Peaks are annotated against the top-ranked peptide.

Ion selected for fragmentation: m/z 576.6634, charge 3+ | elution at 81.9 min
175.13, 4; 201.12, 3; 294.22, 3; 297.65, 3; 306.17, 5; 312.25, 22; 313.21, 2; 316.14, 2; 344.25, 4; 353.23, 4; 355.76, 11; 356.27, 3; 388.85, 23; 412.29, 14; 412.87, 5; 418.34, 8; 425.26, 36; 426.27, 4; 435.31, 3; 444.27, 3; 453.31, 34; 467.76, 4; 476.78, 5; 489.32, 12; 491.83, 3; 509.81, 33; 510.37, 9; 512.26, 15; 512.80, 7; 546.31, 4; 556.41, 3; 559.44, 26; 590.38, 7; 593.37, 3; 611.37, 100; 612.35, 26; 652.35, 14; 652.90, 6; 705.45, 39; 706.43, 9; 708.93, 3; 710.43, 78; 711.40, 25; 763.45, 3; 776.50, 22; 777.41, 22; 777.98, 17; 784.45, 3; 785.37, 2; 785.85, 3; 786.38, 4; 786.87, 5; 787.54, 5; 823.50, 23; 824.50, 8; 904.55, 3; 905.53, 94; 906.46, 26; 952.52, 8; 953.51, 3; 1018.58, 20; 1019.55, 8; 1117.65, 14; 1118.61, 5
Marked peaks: 175.13 is y1, 294.22 is y2-H2O, 306.17 is y4++, 312.25 is y2, 355.76 is y5++, 388.85 is b5++, 412.29 is y6++, 418.34 is b1, 425.26 is y3, 426.27 is y3 isotope, 444.27 is b6-H2O++, 453.31 is b6++, 467.76 is y7-H2O++, 476.78 is y7++, 489.32 is b2, 509.81 is b7++, 512.26 is y8++, 559.44 is b8++, 590.38 is b3, 593.37 is y4-H2O, 611.37 is y4, 612.35 is y4 isotope, 652.35 is b9++, 705.45 is b4, 706.43 is b4 isotope, 708.93 is b10++, 710.43 is y5, 711.40 is y5 isotope, 776.50 is b5, 823.50 is y6, 824.50 is y6 isotope, 905.53 is b6, 906.46 is b6 isotope, 952.52 is y7, 953.51 is y7 isotope, 1018.58 is b7, 1019.55 is b7 isotope, 1117.65 is b8, 1118.61 is b8 isotope
Match: [+304.2071]-IATDAEIVWLHR
Probability correct: 0.99
Modifications: a TMTpro tag on the N-terminus
Formula: C73[13C]7H127N19[15N]2O21
Error: -0.4 ppm
Matched intensity: 86%
Backbone bonds with an ion: 11 of 11
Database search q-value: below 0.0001
Protein: Iron utilization protein (KY5_1423, A0A291Q3Y7)
Position in protein: 181-192
Organism: Streptomyces formicae
Neutral mass: 1726.968 Da
Residues the ladder does not order: none

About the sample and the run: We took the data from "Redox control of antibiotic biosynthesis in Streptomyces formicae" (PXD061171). This one is from Streptomyces formicae. Sample conditions: material: whole-cell biomass; medium: SFM agar; time: 5 days growth. Proteolysis: trypsin. The spectra come from Orbitrap Eclipse, and fragmentation was by CID. Fragments were measured at unit resolution, so match them within 0.5 m/z.